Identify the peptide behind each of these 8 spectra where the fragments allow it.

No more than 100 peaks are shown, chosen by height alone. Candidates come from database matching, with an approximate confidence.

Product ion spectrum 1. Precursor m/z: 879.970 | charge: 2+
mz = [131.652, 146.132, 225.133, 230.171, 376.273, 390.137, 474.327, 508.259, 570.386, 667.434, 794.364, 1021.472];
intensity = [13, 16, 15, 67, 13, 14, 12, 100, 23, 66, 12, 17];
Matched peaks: 376.273 (y1+); 570.386 (y3+); 667.434 (y4+); 508.259 (b2+); 1021.472 (b7+); 230.171 (tag ion)
Likeliest peptide: [TMT6plex]-YDPSEAEAPPPK[TMT6plex], 90%
Modified residues: a TMT 6/10/11-plex tag on the N-terminus and a TMT 6/10/11-plex tag on K12
From protein: Mitogen-activated protein kinase 8 (MAPK8, P45983)

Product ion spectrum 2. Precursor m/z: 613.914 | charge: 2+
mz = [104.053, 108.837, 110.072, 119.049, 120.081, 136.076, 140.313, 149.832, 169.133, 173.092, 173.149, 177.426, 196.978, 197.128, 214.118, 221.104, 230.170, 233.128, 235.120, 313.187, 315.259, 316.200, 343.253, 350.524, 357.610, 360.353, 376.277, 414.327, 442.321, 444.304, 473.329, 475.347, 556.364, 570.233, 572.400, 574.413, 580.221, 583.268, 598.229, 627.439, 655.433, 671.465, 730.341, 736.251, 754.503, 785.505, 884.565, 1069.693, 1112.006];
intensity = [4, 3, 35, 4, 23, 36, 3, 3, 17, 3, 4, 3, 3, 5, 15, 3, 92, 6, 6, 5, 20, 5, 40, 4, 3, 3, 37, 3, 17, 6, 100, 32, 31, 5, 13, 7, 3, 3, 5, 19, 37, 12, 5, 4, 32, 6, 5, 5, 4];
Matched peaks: 376.277 (y1+); 473.329 (y2+); 572.400 (y3+); 671.465 (y4+); 785.505 (y5+); 884.565 (y6+); 343.253 (b1+); 442.321 (b2+); 556.364 (b3+); 655.433 (b4+); 754.503 (b5+); 315.259 (a1+); 414.327 (a2+); 627.439 (a4+); 169.133 (VP-CO internal); 197.128 (VP internal); 214.118 (VN internal); 313.187 (VNV internal); 230.170 (tag ion)
Likeliest peptide: [TMT6plex]-LVNVVPK[TMT6plex], 99%
Modified residues: a TMT 6/10/11-plex tag on the N-terminus and a TMT 6/10/11-plex tag on K7
From protein: Cyclin-dependent kinase 5 (CDK5, Q00535)

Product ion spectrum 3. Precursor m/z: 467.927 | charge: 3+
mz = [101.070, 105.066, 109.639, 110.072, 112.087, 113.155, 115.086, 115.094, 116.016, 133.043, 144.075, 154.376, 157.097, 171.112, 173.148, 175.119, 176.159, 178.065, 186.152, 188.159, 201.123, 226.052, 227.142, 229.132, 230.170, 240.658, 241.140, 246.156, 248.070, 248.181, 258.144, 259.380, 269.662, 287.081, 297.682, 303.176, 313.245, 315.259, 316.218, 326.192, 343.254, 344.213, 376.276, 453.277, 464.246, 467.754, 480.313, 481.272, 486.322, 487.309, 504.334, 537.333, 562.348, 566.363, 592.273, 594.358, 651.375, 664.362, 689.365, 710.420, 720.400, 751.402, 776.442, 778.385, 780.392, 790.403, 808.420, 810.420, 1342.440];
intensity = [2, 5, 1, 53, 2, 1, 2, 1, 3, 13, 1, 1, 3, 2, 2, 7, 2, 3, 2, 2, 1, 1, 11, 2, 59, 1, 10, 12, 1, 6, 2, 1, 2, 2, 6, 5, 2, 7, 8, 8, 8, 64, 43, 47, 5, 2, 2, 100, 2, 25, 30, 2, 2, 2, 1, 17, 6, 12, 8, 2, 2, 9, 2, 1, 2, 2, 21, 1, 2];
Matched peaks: 376.276 (y1+); 504.334 (y2+); 664.362 (y3+); 751.402 (y4+); 808.420 (y5+); 344.213 (b1+); 481.272 (b2+); 241.140 (b2++); 594.358 (b3+); 297.682 (b3++); 651.375 (b4+); 326.192 (b4++); 486.322 (y2-H2O+); 487.309 (y2-NH3+); 790.403 (y5-H2O+); 464.246 (b2-NH3+); 720.400 (b5-H2O+); 316.218 (a1+); 453.277 (a2+); 566.363 (a3+); 171.112 (LG internal); 248.070 (SC[Carbamidomethyl] internal); 258.144 (LGS internal); 101.070 (Imm-Q); 110.072 (Imm-H); 133.043 (Imm-C(cam)); 230.170 (tag ion)
Likeliest peptide: [TMT6plex]-NHLGSC[Carbamidomethyl]QK[TMT6plex], 99%
Modified residues: a TMT 6/10/11-plex tag on the N-terminus, carbamidomethylation on C6 and a TMT 6/10/11-plex tag on K8
From protein: Epidermal growth factor receptor (EGFR, P00533)

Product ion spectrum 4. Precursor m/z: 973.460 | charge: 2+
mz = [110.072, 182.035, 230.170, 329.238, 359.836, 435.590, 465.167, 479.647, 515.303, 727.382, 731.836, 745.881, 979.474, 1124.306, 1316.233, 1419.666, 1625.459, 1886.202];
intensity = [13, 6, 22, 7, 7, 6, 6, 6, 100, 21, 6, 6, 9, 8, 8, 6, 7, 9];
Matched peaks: 329.238 (b1+); 515.303 (b3+); 727.382 (b5+); 979.474 (b7+); 110.072 (Imm-H); 230.170 (tag ion)
Likeliest peptide: [TMT6plex]-VADPDHDHTGFLTEY, 80%

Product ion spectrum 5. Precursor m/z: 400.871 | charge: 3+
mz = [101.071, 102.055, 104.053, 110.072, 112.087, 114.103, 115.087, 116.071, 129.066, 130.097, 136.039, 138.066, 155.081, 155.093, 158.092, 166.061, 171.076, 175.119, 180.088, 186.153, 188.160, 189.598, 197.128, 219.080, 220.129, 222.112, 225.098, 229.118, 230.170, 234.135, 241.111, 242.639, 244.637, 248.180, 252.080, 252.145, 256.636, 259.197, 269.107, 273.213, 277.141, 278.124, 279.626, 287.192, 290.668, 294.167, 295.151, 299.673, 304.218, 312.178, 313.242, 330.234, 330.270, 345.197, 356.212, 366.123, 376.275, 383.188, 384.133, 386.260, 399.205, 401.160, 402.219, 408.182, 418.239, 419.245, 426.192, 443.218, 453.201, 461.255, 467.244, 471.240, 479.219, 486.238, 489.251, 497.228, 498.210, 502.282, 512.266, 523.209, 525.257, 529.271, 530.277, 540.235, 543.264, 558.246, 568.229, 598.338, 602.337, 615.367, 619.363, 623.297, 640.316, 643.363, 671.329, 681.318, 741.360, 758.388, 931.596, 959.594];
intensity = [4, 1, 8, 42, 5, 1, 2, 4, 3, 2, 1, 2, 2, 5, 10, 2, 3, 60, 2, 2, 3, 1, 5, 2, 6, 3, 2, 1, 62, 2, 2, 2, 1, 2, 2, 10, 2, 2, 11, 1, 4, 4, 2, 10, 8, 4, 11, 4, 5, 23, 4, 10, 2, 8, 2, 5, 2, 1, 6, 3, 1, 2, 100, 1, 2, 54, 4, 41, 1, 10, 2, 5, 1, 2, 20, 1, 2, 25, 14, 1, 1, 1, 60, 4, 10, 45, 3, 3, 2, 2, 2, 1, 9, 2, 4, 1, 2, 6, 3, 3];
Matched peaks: 175.119 (y1+); 312.178 (y2+); 443.218 (y3+); 222.112 (y3++); 558.246 (y4+); 279.626 (y4++); 671.329 (y5+); 287.192 (b1+); 530.277 (b3+); 643.363 (b4+); 758.388 (b5+); 158.092 (y1-NH3+); 294.167 (y2-H2O+); 295.151 (y2-NH3+); 426.192 (y3-NH3+); 540.235 (y4-H2O+); 512.266 (b3-H2O+); 741.360 (b5-NH3+); 259.197 (a1+); 502.282 (a3+); 615.367 (a4+); 229.118 (ID internal); 241.111 (MH-CO internal); 269.107 (MH internal); 384.133 (DMH internal); 101.071 (Imm-Q); 104.053 (Imm-M); 110.072 (Imm-H); 112.087 (Imm-R-NH3); 230.170 (tag ion)
Likeliest peptide: [TMT6plex]-GDQIDMHR, 99%
Modified residues: a TMT 6/10/11-plex tag on the N-terminus
From protein: Isochorismatase domain-containing protein 1 (ISOC1, Q96CN7)

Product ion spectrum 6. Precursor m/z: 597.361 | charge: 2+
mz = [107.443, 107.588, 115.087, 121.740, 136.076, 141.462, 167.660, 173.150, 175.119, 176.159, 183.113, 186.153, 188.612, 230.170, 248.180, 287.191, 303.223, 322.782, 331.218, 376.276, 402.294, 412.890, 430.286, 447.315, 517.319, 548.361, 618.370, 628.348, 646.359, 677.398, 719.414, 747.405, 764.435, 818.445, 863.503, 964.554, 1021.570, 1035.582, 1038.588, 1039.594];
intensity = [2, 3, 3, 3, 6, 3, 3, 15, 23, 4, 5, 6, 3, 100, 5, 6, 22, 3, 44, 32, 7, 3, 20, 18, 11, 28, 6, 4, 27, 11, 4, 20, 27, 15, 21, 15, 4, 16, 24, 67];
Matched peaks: 376.276 (y1+); 447.315 (y2+); 548.361 (y3+); 677.398 (y4+); 764.435 (y5+); 863.503 (y6+); 331.218 (b1+); 430.286 (b2+); 517.319 (b3+); 646.359 (b4+); 747.405 (b5+); 818.445 (b6+); 628.348 (b4-H2O+); 303.223 (a1+); 402.294 (a2+); 618.370 (a4+); 719.414 (a5+); 230.170 (tag ion)
Likeliest peptide: [TMT6plex]-TVSETAK[TMT6plex], 99%
Modified residues: a TMT 6/10/11-plex tag on the N-terminus and a TMT 6/10/11-plex tag on K7
From protein: Ribosomal protein S6 kinase alpha-1 (RPS6KA1, Q15418)

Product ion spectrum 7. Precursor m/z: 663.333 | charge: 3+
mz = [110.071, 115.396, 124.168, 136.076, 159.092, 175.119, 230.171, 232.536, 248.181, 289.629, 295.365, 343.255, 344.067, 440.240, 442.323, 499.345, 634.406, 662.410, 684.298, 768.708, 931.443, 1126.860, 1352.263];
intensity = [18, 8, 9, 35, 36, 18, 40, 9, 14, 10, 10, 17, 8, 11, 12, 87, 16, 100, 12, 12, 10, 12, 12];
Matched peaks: 175.119 (y1+); 440.240 (y3+); 343.255 (b1+); 442.323 (b2+); 499.345 (b3+); 110.071 (Imm-H); 136.076 (Imm-Y); 159.092 (Imm-W); 230.171 (tag ion)
Likeliest peptide: [TMT6plex]-LVGYPPFWDEDQHR, 90%
Modified residues: a TMT 6/10/11-plex tag on the N-terminus

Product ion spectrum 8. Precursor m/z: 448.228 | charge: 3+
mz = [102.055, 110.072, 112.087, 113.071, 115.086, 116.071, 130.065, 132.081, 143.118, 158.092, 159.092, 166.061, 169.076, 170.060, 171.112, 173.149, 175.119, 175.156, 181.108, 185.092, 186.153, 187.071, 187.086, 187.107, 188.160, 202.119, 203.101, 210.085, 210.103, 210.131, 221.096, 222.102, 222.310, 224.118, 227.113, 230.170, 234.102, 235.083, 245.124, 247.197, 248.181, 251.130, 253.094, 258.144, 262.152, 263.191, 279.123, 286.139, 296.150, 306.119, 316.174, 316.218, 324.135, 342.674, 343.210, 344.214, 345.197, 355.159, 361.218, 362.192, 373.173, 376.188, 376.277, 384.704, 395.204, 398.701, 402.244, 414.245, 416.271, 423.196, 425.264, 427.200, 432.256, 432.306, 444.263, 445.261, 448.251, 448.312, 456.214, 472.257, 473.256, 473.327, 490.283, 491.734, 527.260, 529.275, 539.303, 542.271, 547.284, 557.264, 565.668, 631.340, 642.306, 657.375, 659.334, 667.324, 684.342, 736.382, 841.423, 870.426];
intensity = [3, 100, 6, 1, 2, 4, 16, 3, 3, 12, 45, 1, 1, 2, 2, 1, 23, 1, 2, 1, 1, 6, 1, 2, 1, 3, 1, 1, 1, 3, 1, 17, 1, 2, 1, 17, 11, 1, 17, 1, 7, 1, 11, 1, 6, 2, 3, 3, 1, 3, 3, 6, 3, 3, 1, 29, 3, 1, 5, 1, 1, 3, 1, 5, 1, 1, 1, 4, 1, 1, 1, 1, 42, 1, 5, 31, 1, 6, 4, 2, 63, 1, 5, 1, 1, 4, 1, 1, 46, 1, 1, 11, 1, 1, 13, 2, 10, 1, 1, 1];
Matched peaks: 175.119 (y1+); 262.152 (y2+); 361.218 (y3+); 432.256 (y4+); 547.284 (y5+); 684.342 (y6+); 342.674 (y6++); 870.426 (y7+); 344.214 (b1+); 473.256 (b2+); 659.334 (b3+); 398.701 (b4++); 456.214 (b5++); 491.734 (b6++); 158.092 (y1-NH3+); 245.124 (y2-NH3+); 343.210 (y3-H2O+); 414.245 (y4-H2O+); 529.275 (y5-H2O+); 427.200 (y7-NH3++); 642.306 (b3-NH3+); 316.218 (a1+); 445.261 (a2+); 631.340 (a3+); 143.118 (AV-CO internal); 171.112 (AV internal); 187.071 (DA internal); 187.107 (VS internal); 253.094 (HD internal); 258.144 (AVS internal); 286.139 (DAV internal); 373.173 (DAVS internal); 423.196 (HDAV internal); 102.055 (Imm-E); 110.072 (Imm-H); 112.087 (Imm-R-NH3); 159.092 (Imm-W); 230.170 (tag ion)
Likeliest peptide: [TMT6plex]-NEWHDAVSR, 99%
Modified residues: a TMT 6/10/11-plex tag on the N-terminus
From protein: Aldehyde dehydrogenase, mitochondrial (ALDH2, P05091)

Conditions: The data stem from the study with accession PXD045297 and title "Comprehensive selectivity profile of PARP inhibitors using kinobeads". The sample material stems from Homo sapiens. Lysate mix (HEK293, K-562, placenta, HepG2) incubated with kinobeads and inhibitor dose series (30 uM start, 5-fold dilution); TMT labelled, no offline fractionation, Orbitrap LC-MS/MS. The protease here was trypsin.